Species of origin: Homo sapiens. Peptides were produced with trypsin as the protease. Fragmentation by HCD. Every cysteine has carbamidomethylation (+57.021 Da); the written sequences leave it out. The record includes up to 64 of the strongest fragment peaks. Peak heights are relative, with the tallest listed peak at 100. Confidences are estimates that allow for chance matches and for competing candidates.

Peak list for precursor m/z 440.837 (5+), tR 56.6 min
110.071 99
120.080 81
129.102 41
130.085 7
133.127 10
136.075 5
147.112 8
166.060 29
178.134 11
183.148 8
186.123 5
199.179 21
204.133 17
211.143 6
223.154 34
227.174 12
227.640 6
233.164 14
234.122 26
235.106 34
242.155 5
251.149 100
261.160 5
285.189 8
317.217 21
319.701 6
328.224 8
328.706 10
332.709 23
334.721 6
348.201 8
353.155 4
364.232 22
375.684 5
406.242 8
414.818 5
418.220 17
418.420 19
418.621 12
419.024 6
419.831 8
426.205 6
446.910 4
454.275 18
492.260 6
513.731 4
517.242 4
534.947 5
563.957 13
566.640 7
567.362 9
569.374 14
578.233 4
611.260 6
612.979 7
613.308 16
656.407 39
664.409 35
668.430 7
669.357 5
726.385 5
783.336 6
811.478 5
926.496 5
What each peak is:
  147.11 y1+ +K
  204.13 y2+ +G
  317.22 y3+ +L
  454.28 y4+ +H
  227.64 y4++
  567.36 y5+ +L
  664.41 y6+ +P
  332.71 y6++
  811.48 y7+ +F
  406.24 y7++
  926.50 y8+ +D
  669.36 y12++
  492.26 y13+++ +H
  534.95 y15+++ +GA
  563.96 y16+++ +S
  612.98 y17+++ +F
  418.22 y19^5 +HI
  251.15 b2+ +LH
  364.23 b3+ +I
  726.39 b7+
  129.10 y1-H2O+
  130.09 y1-NH3+
  186.12 y2-H2O+
  223.15 a2+
  183.15 internal PL-CO
  211.14 internal PL
  233.16 internal IF-CO
  235.11 internal FS
  261.16 internal IF
  348.20 internal PLH
  353.16 internal SGAH
  110.07 H immonium
  120.08 F immonium
  418.42 y19^5 M+1
  418.62 y19^5 M+2
Peptide call: LHIFSGAHGPEKDFPLHLGK (confidence 0.99)
Modifications: none; Molecular formula: C103H154N28O26; Explained intensity: 70%; Bond coverage: 15 of 19; Source protein: Mediator of DNA damage checkpoint protein 1 (MDC1, Q14676); Species: Homo sapiens; Precursor neutral mass: 2199.149 Da